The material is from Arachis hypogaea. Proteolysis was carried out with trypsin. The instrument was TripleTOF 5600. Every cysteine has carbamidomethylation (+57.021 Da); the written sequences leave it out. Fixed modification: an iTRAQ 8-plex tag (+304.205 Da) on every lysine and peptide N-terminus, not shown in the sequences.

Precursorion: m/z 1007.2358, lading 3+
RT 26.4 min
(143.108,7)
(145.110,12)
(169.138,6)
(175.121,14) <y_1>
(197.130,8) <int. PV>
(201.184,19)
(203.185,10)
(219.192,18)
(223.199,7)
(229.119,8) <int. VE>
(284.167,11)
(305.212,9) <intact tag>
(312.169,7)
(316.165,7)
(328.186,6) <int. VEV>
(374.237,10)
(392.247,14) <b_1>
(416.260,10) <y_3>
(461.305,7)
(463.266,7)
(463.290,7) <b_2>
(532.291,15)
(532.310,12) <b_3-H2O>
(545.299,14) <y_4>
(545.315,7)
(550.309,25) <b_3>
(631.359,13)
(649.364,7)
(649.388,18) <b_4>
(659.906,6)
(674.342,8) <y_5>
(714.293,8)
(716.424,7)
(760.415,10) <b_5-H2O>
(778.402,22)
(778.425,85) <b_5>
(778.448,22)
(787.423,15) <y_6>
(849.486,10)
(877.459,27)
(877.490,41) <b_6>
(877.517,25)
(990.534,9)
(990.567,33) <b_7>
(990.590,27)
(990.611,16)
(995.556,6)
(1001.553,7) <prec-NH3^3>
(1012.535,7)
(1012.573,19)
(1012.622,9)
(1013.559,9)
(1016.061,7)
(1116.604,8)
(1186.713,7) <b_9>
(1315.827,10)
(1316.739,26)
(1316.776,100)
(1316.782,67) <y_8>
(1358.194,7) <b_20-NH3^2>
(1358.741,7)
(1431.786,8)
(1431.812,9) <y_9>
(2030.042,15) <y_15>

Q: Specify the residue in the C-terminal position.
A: R, arginine.

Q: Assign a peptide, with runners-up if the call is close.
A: SASVEVIPVSAEDDPKIEEQLR
Estimated confidence: near certain
Next best: n/a

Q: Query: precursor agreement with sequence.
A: By calculation the m/z is 1007.2184, which means an error of +17.2 ppm.

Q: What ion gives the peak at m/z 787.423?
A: The peak at m/z 787.423 belongs to y_6, i.e. the last 6 residues (IEEQLR), charge 1+.

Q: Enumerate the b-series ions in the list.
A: b1, b2, b3, b4, b5, b6, b7 and b9.